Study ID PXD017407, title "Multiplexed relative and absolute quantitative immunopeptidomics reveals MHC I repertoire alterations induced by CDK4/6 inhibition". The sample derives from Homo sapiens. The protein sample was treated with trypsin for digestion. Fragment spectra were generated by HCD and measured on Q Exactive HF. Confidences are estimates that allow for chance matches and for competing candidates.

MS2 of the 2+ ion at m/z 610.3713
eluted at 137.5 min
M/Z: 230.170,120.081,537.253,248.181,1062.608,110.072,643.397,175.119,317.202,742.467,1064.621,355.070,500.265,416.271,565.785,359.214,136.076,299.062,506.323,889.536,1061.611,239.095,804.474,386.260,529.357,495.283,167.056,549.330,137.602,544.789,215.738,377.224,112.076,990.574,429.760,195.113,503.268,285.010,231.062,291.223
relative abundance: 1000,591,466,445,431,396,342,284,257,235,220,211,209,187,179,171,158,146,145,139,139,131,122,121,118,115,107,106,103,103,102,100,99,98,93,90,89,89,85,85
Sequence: [TMT6plex]-SVINVFVGR - 0.99
Modified residues: a TMT 6/10/11-plex tag on the N-terminus | Formula: C53[13C]4H95N14[15N]O14 | Precursor error: -0.6 ppm | Explained intensity: 39% | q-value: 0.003 | Measured neutral mass: 1218.728 Da | Specificity: one end was not made by the enzyme
Assigned peaks:
- y1, 175.12
- y7, 804.47
- b1, 317.20
- b2, 416.27
- b3, 529.36
- b4, 643.40
- b5, 742.47
- b6, 889.54
- Imm-F, 120.08
- cleaved tag, 230.17